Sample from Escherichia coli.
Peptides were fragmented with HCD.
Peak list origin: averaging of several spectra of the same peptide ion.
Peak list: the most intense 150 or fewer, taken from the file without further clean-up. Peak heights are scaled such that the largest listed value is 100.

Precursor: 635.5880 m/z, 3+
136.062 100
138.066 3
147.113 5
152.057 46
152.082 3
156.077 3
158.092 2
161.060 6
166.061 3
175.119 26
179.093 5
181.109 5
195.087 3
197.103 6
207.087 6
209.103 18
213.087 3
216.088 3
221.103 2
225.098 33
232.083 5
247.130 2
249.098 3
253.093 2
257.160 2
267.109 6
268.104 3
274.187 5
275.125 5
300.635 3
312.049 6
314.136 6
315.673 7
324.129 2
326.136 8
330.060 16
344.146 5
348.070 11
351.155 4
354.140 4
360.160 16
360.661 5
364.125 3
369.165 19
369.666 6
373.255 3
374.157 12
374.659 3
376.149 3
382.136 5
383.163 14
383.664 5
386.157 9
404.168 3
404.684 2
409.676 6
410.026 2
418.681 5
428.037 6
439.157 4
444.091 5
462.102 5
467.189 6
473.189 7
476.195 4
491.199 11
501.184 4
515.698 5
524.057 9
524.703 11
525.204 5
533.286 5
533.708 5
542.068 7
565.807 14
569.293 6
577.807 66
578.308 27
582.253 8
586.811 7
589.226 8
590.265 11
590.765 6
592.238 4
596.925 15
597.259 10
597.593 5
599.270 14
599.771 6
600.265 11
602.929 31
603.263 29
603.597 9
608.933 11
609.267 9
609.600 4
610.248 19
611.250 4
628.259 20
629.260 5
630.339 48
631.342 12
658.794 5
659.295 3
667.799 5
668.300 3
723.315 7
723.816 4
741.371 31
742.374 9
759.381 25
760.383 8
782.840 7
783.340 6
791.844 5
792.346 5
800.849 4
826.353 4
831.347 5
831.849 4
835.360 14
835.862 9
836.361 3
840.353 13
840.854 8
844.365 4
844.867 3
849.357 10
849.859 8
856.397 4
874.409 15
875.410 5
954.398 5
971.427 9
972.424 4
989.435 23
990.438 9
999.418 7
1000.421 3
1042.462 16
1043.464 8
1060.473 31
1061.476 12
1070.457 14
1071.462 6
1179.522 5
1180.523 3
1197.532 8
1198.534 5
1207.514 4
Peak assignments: y1 +R (175.119), y2 +V (274.187), y3 +V (373.255), y4 +C[Carbamidomethyl] (533.286), y5 +P (630.339), y5²⁺ (315.673), y6 +E (759.381), y7 +D (874.409), y8 +D (989.435), y9 +A (1060.473), y10 +H (1197.532), y10²⁺ (599.270), b2 +HS (225.098), b4 +HE (491.199), y1-NH3 (158.092), y2-NH3 (257.160), y6-H2O (741.371), y7-H2O (856.397), y8-H2O (971.427), y9-H2O (1042.462), y10-H2O (1179.522), y10-H2O²⁺ (590.265), b2-H2O (207.087), b3-H2O (344.146), b4-H2O (473.189), a2 (197.103), prec-H3PO4³⁺ (602.929), int. HAD (324.129), int. SHE (354.140), int. HADD (439.157), y10-H2O²⁺ isotope (590.765), y10²⁺ isotope (599.771), prec-H3PO4³⁺ isotope (603.263), prec-H3PO4³⁺ 2nd isotope (603.597), y5 isotope (631.342), y6-H2O isotope (742.374), y6 isotope (760.383), y7 isotope (875.410), y8-H2O isotope (972.424), y8 isotope (990.438), y9-H2O isotope (1043.464), y9 isotope (1061.476), y10-H2O isotope (1180.523), y10 isotope (1198.534)
Interpretation: HSHEH[Phospho]HADDEPC[Carbamidomethyl]VVR (confidence 0.99)
Modifications: phosphorylation on H5 and carbamidomethylation on C12
Molecular formula: C74H110N27O29PS
Bond coverage: 12 of 14